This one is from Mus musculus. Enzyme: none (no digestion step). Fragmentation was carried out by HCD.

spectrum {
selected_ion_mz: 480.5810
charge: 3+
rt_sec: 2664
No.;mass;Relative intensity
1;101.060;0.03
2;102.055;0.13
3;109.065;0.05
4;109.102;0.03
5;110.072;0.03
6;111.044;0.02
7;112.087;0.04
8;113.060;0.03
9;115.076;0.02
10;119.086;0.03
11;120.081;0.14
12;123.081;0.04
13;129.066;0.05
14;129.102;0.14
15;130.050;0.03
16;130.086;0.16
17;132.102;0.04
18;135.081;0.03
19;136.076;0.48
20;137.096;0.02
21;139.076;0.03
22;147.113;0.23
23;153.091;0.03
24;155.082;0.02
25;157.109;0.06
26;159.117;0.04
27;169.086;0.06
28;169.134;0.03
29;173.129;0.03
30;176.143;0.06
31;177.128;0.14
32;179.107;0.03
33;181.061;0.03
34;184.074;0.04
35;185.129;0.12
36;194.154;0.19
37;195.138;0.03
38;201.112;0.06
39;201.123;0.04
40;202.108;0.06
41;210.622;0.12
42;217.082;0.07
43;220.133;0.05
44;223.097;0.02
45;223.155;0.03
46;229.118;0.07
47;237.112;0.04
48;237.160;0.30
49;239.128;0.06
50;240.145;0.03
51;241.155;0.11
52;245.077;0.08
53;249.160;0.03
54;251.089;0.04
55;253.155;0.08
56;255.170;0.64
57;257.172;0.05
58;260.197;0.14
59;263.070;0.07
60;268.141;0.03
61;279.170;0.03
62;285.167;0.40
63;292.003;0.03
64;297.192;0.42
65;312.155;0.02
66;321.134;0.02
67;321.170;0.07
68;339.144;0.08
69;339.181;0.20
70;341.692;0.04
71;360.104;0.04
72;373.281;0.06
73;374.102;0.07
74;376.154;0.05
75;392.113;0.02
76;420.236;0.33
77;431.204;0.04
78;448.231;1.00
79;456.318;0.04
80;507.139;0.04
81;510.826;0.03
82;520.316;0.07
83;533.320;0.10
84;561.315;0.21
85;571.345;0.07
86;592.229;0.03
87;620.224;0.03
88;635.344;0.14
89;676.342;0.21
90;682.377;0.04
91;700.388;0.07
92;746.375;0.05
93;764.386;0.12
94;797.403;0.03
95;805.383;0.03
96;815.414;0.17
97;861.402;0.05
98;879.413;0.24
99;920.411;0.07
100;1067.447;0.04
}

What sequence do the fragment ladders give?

Neutral precursor mass: 1438.721 Da, from m/z 480.5810 at charge 3+.

y series, read from the C-terminus, beginning at water plus a proton (19.018):
y1 147.113: +128.095 = K
y2 260.197: +113.084 = L/I
y3 373.281: +113.084 = L/I
y4 520.316: +147.035 = M(+15.99)
y5 635.344: +115.028 = D
y6 764.386: +129.042 = E
y7 879.413: +115.027 = D
The whole peptide (MH+) lies 560.32 above the last y ion, matching an unresolved gap

Beginning at a proton (1.007), read the b ions from the N-terminus:
b2 285.167: +284.160 = a gap that could be Q + R
b3 448.231: +163.064 = Y
b4 561.315: +113.084 = L/I
b5 676.342: +115.027 = D
b6 805.383: +129.041 = E
b7 920.411: +115.028 = D
b8 1067.447: +147.036 = M(+15.99)
How far from the last b ion to MH+ minus water? 354.27 = an unresolved gap

What the steps support is [284.160]YLDEDM[+15.9949]LLK; they leave the rest open. Any L could be I.

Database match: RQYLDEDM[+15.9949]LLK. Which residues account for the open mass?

284.160: RQ, 284.160 by calculation
The whole peptide comes to 1438.713 Da, against 1438.721 measured.

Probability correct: 99%
Annotated peaks:
y1 147.113
y2 260.197
y3 373.281
y4 520.316
y5 635.344
y6 764.386
y7 879.413
b2 285.167
b3 448.231
b4 561.315
b5 676.342
b6 805.383
b7 920.411
b8 1067.447
y1-18 129.102
y1-17 130.086
y4-64 456.318
y5-64 571.345
y6-64 700.388
y6-18 746.375
y7-64 815.414
y7-18 861.402
b2-17 268.141
b3-17 431.204
a2 257.172
a3 420.236
a4 533.320
internal-LD-28 201.123
internal-DE-28 217.082
internal-LD 229.118
internal-DE 245.077
internal-DM[+15.9949] 263.070
internal-DED 360.104
internal-EDM[+15.9949]-18 374.102
internal-DM[+15.9949]L 376.154
internal-EDM[+15.9949] 392.113
internal-DEDM[+15.9949] 507.139
E immonium 102.055
R-17 immonium 112.087
Y immonium 136.076